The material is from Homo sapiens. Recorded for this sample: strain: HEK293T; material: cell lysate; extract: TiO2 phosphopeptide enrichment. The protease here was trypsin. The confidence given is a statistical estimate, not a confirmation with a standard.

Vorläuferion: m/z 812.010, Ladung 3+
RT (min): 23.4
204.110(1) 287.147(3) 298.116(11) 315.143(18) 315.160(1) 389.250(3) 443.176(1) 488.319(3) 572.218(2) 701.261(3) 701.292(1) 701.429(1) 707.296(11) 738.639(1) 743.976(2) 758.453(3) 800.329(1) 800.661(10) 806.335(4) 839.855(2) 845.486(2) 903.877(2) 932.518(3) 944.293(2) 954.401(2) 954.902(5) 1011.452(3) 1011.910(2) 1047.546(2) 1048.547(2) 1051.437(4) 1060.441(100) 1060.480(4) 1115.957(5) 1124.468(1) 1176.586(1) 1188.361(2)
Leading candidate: WQPDTEEEY[+79.9663]EDSSGNVVNKK
Posterior probability: 95%
Alternatives: none
PTMs: phosphorylation on Y9; Molecular formula: C100H149N26O43P; Theoretical neutral mass: 2433.0009 Da; Cleavages seen: 13 of 19; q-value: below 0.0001; Source protein: Splicing factor 3A subunit 3 (SF3A3, Q12874); Protein's organism: Homo sapiens; Measured neutral mass: 2433.008 Da; Order not fixed by the main ion series: E6-Y9, N15-V16, N18-K20
Marked peaks: 287.147 a2+, 298.116 b2-NH3+, 315.143 b2+, 389.250 y3+, 443.176 int. PDTE, 488.319 y4+, 572.218 int. PDTEE, 701.261 int. PDTEEE, 701.429 y6+, 707.296 y18+++, 758.453 y7+, 806.335 precursor-NH3+++, 845.486 y8+, 903.877 y15++, 932.518 y9+, 954.401 y16++, 1011.910 y17++, 1047.546 y10+, 1048.547 y10+ isotope, 1051.437 y18-H2O++, 1060.441 y18++, 1115.957 y19-NH3++, 1124.468 y19++, 1176.586 y11+